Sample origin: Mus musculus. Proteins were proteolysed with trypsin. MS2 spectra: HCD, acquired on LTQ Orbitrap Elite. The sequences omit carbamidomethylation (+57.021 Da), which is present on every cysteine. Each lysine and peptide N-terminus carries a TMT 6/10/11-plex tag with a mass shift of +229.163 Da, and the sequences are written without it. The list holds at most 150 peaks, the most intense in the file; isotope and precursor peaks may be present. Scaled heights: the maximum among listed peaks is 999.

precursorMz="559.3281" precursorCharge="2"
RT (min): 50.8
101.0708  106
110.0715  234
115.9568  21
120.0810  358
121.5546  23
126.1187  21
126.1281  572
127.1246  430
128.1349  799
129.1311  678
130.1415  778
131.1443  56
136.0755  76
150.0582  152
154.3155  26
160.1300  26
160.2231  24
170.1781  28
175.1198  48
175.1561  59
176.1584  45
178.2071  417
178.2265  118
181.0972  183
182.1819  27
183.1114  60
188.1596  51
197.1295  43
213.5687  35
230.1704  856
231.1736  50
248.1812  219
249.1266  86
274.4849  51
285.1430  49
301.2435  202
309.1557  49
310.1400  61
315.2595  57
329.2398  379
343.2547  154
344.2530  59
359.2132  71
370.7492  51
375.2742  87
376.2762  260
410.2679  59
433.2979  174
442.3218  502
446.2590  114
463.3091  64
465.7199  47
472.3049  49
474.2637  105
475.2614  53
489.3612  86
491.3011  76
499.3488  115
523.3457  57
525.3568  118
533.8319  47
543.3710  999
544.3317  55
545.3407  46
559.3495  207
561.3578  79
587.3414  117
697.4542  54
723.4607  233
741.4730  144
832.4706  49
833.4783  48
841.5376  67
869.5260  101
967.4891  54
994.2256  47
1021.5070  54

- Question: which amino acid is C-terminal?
  M (methionine).

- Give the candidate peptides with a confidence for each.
  VLTPTQVM (almost certain, 99%)

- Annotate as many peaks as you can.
  101.0708 immonium Q, 126.1187 tag reporter, 126.1281 tag reporter, 127.1246 tag reporter, 128.1349 tag reporter, 129.1311 tag reporter, 130.1415 tag reporter, 131.1443 tag reporter, 150.0582 y1, 230.1704 tag ion, 231.1736 tag ion 13C, 249.1266 y2, 301.2435 a1, 329.2398 b1, 442.3218 b2, 525.3568 b3-H2O, 543.3710 b3, 723.4607 b5-H2O, 741.4730 b5, 841.5376 a6, 869.5260 b6

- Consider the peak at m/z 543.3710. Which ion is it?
  m/z 543.3710 represents b3, namely the first 3 residues (VLT), charge 1+.

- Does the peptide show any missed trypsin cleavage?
  It has none.

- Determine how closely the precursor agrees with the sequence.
  The theoretical m/z is 559.3281, which gives an error of +0.1 ppm.

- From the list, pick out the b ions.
  b1, b2, b3, b5 and b6.